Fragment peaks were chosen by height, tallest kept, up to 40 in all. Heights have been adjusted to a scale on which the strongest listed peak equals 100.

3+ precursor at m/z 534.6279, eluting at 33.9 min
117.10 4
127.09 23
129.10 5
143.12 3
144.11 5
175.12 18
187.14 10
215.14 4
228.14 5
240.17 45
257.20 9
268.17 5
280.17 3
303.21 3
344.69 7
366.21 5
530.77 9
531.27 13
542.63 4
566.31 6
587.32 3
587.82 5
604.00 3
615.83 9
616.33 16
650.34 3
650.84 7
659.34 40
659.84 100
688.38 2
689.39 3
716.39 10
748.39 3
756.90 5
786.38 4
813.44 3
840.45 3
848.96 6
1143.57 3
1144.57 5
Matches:
1) K[+43.0058]ISGLGTVDEIRDR, probability 0.75
2) [+43.0058]-KISGLGTVDEIRDR, probability 0.10
The site of the modification is ambiguous.
Source protein: Adenylate kinase (adk, A0AB73FY15)
Protein positions: 201-214
What each peak is (first sequence):
m/z 659.34: y12^2
m/z 175.12: y1
m/z 615.83: y11^2
m/z 257.20: a2
m/z 530.77: y9^2
m/z 344.69: y5^2
m/z 144.11: a1
m/z 228.14: internal-GLG
m/z 268.17: b2-NH3
m/z 786.38: y6-NH3
m/z 587.32: y10^2
m/z 280.17: y4^2
m/z 650.34: y12-H2O^2
m/z 688.38: y5

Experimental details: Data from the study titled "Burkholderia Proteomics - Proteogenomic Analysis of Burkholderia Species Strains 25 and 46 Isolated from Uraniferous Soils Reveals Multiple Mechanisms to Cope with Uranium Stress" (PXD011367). Sample source (organism): Burkholderia sp. H5.7(2011). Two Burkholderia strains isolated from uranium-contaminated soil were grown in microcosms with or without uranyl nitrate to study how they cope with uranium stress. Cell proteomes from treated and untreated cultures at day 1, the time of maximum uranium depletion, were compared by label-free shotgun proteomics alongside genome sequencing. Experimental condition: strain: SRS-46; genome: SAMN08567954; material: cells; treatment: untreated (no uranium); dose: 0 µM uranium; time: 1 day; medium: 4 M medium with 0.04% yeast extract. Cleavage enzyme: trypsin. MS used: Q Exactive.